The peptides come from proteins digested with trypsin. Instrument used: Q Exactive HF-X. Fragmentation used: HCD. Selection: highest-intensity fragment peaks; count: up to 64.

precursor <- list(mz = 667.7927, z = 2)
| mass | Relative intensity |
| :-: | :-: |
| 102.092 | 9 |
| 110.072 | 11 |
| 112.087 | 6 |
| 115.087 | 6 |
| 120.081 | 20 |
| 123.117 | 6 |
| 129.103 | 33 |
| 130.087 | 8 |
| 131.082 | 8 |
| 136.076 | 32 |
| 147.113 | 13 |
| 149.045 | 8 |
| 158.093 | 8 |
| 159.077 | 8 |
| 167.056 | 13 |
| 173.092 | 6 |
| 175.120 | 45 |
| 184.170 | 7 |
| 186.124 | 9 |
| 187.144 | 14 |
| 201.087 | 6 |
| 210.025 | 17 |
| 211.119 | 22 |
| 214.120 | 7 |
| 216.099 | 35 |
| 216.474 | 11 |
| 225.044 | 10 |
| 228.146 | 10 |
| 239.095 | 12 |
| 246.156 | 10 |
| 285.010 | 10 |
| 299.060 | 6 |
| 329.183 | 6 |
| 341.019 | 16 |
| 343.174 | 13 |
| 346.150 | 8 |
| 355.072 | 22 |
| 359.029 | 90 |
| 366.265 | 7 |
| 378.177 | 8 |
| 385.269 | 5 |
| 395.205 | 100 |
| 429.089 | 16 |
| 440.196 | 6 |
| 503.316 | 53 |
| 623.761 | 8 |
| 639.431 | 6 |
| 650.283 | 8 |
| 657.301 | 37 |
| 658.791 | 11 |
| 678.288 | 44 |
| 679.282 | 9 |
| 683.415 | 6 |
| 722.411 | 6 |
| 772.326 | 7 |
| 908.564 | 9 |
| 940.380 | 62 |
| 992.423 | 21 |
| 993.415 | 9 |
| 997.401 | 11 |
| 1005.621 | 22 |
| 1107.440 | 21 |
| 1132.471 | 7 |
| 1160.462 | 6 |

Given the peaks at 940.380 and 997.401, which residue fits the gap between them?
Taking the difference yields 57.021, in agreement with glycine (G), residue mass 57.021.

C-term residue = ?
The residue is arginine (R).

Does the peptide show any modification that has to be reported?
No, there is none to report.

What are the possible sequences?
* ARDGYDFDGYR - confident, 99%

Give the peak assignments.
395.205 -> y(3) | 940.380 -> b(8) | 175.120 -> y(1) | 678.288 -> b(6) | 657.301 -> y(5) | 136.076 -> immonium Y | 211.119 -> b(2)-NH3 | 1107.440 -> y(9) | 992.423 -> y(8) | 120.081 -> immonium F | 343.174 -> b(3) | 997.401 -> b(9) | 658.791 -> precursor-H2O++ | 228.146 -> b(2) | 158.093 -> y(1)-NH3 | 623.761 -> y(10)-NH3++ | 378.177 -> y(3)-NH3 | 1132.471 -> a(10) | 772.326 -> y(6) | 112.087 -> immonium R-NH3 | 1160.462 -> b(10)